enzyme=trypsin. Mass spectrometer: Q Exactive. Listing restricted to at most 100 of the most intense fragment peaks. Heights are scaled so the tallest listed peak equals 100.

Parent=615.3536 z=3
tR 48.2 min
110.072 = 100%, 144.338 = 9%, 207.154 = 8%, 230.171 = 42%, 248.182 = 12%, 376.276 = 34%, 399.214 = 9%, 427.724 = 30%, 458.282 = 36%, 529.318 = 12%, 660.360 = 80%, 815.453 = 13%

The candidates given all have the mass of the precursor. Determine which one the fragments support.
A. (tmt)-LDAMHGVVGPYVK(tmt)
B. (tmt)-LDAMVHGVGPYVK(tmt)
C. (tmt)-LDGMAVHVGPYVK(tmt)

Which one? A, (tmt)-LDAMHGVVGPYVK(tmt). Matches among the b and y ions: 6 for A, 4 for B and 2 for C.

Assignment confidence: 0.99
Peaks accounted for:
110.07,H immonium
230.17,whole tag
376.28,y1
399.21,b5++
427.72,b6++
458.28,b2
529.32,b3
660.36,b4